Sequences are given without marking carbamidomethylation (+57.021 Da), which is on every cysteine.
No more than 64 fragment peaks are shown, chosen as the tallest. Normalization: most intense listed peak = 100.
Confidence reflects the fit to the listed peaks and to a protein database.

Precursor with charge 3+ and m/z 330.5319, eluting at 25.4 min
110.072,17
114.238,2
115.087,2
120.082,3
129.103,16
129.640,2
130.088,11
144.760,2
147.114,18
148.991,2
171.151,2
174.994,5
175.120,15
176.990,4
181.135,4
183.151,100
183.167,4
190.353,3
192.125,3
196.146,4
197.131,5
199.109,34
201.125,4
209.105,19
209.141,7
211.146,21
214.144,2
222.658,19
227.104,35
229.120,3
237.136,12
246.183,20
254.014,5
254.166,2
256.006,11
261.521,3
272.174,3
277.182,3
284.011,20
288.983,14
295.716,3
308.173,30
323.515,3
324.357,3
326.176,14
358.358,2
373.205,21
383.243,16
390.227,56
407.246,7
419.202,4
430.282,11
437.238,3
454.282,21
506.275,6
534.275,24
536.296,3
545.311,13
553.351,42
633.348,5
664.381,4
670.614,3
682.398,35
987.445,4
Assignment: PLPEVAHVK (90%)
Modified residues: none; Formula: C46H76N12O12; Cleavages seen: 7 of 8; Protein: Cytochrome c oxidase subunit 4 isoform 1, mitochondrial (COX4I1, P13073); Location: 45-53
Annotation:
* 183.151 = a2
* 390.227 = y7(2+)
* 553.351 = y5
* 227.104 = int PE
* 682.398 = y6
* 199.109 = int PE-CO
* 308.173 = int VAH
* 534.275 = int PEVAH
* 454.282 = y4
* 211.146 = b2
* 246.183 = y2
* 209.105 = int AH
* 147.114 = y1
* 110.072 = imm H
* 129.103 = y1-H2O
* 383.243 = y3
* 326.176 = int PEV
* 237.136 = int HV
* 130.088 = y1-NH3
* 209.141 = int HV-CO
* 407.246 = int VAHV
* 664.381 = y6-H2O
* 201.125 = int EV-CO
* 192.125 = y3(2+)
* 229.120 = int EV
* 277.182 = y5(2+)

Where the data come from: Species: Homo sapiens. Fragmentation used: HCD.